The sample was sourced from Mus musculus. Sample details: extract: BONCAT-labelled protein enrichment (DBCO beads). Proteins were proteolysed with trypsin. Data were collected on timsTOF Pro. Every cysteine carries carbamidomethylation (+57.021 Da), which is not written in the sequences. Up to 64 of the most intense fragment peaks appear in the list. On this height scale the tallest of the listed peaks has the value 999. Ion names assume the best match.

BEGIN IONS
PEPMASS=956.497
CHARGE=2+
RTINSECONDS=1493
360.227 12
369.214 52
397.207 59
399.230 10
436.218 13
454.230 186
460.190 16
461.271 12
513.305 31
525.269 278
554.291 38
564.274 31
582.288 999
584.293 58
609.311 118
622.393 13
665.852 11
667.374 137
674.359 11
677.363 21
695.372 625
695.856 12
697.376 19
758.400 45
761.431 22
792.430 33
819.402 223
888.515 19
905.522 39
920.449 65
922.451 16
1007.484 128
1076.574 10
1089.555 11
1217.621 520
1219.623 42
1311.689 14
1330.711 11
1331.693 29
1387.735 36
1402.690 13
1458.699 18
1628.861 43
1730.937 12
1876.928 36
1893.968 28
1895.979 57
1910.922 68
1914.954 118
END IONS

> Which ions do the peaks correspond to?
y_3 = 360.227, a_4 = 369.214, b_4 = 397.207, b_5-H2O = 436.218, b_5 = 454.230, internal TPCT = 460.190, y_4 = 461.271, b_6 = 525.269, a_7 = 554.291, b_7-H2O = 564.274, b_7 = 582.288, y_11++ = 609.311, y_12++ = 665.852, a_8 = 667.374, b_8-H2O = 677.363, b_8 = 695.372, y_15++ = 758.400, b_9 = 792.430, y_7 = 819.402, b_10 = 905.522, y_8 = 920.449, y_9 = 1007.484, b_12-NH3 = 1076.574, y_11 = 1217.621, y_12 = 1330.711, y_13 = 1387.735, y_16 = 1628.861

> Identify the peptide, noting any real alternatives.
1. [Gln->pyro-Glu]-QATLGAGLPISTPCTTVNK, 99%